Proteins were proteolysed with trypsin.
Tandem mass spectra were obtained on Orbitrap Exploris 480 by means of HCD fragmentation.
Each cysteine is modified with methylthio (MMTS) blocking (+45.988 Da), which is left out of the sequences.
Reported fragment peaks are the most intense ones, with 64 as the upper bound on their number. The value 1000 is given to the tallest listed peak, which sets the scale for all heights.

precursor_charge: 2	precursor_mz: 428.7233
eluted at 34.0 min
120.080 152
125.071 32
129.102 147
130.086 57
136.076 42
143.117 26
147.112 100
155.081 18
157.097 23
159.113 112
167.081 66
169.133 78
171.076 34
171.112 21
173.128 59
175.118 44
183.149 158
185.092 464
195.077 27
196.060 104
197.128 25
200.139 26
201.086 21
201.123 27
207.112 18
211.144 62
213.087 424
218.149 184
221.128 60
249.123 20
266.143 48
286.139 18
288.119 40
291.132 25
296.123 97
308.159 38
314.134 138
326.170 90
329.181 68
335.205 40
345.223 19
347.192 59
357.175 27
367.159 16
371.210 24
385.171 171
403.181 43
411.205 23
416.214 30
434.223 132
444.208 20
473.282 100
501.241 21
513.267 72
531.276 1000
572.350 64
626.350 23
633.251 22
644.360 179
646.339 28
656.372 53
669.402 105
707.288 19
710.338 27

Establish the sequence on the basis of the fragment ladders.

The 2+ precursor ion, m/z 428.7233, has neutral mass 855.432 Da.

Starting from water plus a proton (19.018), the y series reads from the C-terminus:
y1 147.112: +128.094 = K
y2 218.149: +71.037 = A
y3 347.192: +129.043 = E
y4 434.223: +87.031 = S
y5 531.276: +97.053 = P
y6 644.360: +113.084 = L/I
MH+ - last y ion: 212.08 = possibly D + P (order not shown)

Starting from a proton (1.007), the b series reads from the N-terminus:
b2 213.087: +212.080 = possibly D + P (order not shown)
b3 326.170: +113.083 = L/I
b 710.338: +384.168 = an unresolved gap
Gap from the last b ion to MH+ - H2O: 128.09 = K

So far the sequence reads <gap 212.080>LPSEAK, with masses in place of the unread parts. Mass does not tell L from I, so L stands for either.

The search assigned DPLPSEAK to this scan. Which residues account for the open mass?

- DP: calculated 212.080, observed 212.080
Total: 855.434 Da calculated, 855.432 Da from the precursor.

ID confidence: high
Interpreted peaks: 129.10 (y(1)-18) | 130.09 (y(1)-17) | 147.11 (y(1)) | 183.15 (internal-PL-28) | 185.09 (a(2)) | 195.08 (b(2)-18) | 200.14 (y(2)-18) | 201.09 (internal-EA) | 201.12 (y(2)-17) | 211.14 (internal-PL) | 213.09 (b(2)) | 218.15 (y(2)) | 266.14 (y(5)^2) | 288.12 (internal-SEA) | 296.12 (internal-PSE-18) | 308.16 (b(3)-18) | 314.13 (internal-PSE) | 326.17 (b(3)) | 329.18 (y(3)-18) | 347.19 (y(3)) | 371.21 (y(7)^2) | 385.17 (internal-PSEA) | 416.21 (y(4)-18) | 434.22 (y(4)) | 513.27 (y(5)-18) | 531.28 (y(5)) | 626.35 (y(6)-18) | 644.36 (y(6)) | 710.34 (b(7))